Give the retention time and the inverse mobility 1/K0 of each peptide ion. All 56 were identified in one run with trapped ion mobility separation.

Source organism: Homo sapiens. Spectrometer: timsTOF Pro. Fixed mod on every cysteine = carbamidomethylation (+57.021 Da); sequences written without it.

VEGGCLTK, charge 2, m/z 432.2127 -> 1/K0 0.758, RT 13.4 min
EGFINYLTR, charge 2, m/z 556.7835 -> 1/K0 0.876, RT 63.0 min
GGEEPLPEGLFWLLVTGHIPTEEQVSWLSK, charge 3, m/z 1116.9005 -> 1/K0 1.104, RT 110.9 min
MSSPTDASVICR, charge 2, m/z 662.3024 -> 1/K0 0.936, RT 39.2 min
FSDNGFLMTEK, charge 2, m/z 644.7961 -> 1/K0 0.943, RT 54.5 min
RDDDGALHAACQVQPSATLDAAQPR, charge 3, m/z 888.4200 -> 1/K0 0.963, RT 46.7 min
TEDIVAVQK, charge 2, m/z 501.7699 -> 1/K0 0.829, RT 30.7 min
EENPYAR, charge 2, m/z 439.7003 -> 1/K0 0.807, RT 15.0 min
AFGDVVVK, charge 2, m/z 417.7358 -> 1/K0 0.769, RT 39.4 min
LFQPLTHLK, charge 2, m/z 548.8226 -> 1/K0 0.903, RT 46.7 min
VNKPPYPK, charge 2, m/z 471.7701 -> 1/K0 0.810, RT 17.1 min
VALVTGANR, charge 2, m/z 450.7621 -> 1/K0 0.792, RT 27.3 min
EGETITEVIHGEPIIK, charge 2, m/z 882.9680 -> 1/K0 1.154, RT 63.2 min
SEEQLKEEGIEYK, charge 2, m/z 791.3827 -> 1/K0 1.022, RT 33.0 min
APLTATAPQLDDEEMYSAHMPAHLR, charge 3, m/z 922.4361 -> 1/K0 1.121, RT 61.9 min
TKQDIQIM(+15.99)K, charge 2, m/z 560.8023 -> 1/K0 0.890, RT 16.9 min
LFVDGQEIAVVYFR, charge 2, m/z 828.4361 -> 1/K0 1.068, RT 86.9 min
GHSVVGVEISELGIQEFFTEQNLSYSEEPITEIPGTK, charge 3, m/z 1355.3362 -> 1/K0 1.180, RT 102.3 min
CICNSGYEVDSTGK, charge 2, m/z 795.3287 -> 1/K0 1.005, RT 31.5 min
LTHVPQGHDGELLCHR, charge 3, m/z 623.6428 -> 1/K0 0.876, RT 27.6 min
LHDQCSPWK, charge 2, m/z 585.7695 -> 1/K0 0.871, RT 22.8 min
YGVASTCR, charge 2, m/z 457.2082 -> 1/K0 0.771, RT 32.2 min
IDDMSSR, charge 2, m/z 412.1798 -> 1/K0 0.763, RT 13.5 min
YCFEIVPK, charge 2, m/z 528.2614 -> 1/K0 0.855, RT 55.8 min
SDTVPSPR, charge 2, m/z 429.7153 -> 1/K0 0.764, RT 19.7 min
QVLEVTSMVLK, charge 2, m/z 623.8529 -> 1/K0 0.937, RT 66.4 min
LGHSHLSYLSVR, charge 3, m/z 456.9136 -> 1/K0 0.795, RT 31.8 min
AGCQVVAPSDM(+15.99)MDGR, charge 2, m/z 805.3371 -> 1/K0 1.004, RT 36.2 min
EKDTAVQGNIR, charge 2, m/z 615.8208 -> 1/K0 0.897, RT 16.3 min
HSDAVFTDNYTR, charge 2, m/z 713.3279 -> 1/K0 0.985, RT 32.5 min
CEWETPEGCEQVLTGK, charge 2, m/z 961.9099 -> 1/K0 1.123, RT 54.8 min
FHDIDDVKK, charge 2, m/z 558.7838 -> 1/K0 0.902, RT 19.7 min
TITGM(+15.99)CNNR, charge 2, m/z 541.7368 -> 1/K0 0.843, RT 3.9 min
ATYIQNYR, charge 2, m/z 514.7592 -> 1/K0 0.853, RT 29.1 min
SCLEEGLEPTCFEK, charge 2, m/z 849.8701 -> 1/K0 1.025, RT 60.2 min
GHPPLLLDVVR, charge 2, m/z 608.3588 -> 1/K0 0.925, RT 57.9 min
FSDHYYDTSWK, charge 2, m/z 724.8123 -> 1/K0 0.979, RT 42.1 min
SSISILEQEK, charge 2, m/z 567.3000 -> 1/K0 0.876, RT 43.2 min
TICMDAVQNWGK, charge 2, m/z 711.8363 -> 1/K0 0.964, RT 56.3 min
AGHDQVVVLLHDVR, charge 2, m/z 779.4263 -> 1/K0 1.079, RT 46.6 min
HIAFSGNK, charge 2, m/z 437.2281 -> 1/K0 0.777, RT 8.6 min
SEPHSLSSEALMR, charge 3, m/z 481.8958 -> 1/K0 0.769, RT 35.4 min
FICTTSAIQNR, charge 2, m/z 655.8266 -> 1/K0 0.965, RT 37.8 min
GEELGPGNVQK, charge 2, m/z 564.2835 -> 1/K0 0.868, RT 26.3 min
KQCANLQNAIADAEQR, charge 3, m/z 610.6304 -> 1/K0 0.837, RT 41.1 min
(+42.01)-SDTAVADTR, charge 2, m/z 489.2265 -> 1/K0 0.840, RT 27.6 min
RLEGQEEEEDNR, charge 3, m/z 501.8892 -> 1/K0 0.785, RT 13.8 min
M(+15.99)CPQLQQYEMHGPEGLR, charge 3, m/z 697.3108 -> 1/K0 0.902, RT 48.8 min
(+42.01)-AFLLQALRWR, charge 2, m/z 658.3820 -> 1/K0 0.941, RT 68.5 min
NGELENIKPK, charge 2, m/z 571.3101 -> 1/K0 0.901, RT 24.8 min
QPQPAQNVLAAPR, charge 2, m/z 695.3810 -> 1/K0 1.022, RT 38.2 min
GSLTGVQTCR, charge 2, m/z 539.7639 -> 1/K0 0.868, RT 23.7 min
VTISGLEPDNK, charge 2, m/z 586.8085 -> 1/K0 0.890, RT 41.8 min
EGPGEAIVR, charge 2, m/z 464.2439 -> 1/K0 0.802, RT 28.3 min
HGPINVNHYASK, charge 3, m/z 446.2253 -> 1/K0 0.779, RT 18.4 min
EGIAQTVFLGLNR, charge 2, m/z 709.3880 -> 1/K0 0.986, RT 74.0 min